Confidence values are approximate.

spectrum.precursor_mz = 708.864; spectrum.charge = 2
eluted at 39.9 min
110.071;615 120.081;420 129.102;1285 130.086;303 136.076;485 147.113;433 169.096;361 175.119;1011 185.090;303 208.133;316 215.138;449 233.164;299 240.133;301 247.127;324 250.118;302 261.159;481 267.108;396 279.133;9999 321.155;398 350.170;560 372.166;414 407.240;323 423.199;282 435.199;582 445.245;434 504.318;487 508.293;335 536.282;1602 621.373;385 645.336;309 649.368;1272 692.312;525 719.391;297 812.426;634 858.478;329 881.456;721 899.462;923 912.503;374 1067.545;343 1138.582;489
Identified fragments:
y2 +PY	279.133
y3 +A	350.170
b4	407.240
b5 +E	536.282
b6 +I	649.368
b7 +Y	812.426
b8 +S	899.462
b10 +PA	1067.545
b11 +A	1138.582
a6	621.373
int. PA	169.096
int. SP	185.090
int. PAA	240.133
int. HE	267.108
int. GVHE	423.199
imm. H	110.071
imm. Y	136.076
Top candidate: LGVHEIYSPAAPY (very high, 99%)
Modifications: none
Formula: C67H97N15O19
Calculated monoisotopic mass: 1415.7085 Da
Matched intensity: 64%
Cleavages seen: 7 of 12
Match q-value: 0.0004
Observed mass: 1415.713 Da
Stretches of unproven order: L1-H4, P9-A10, P12-Y13

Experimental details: Proteolysis: trypsin. Spectra were recorded on Q Exactive using HCD fragmentation.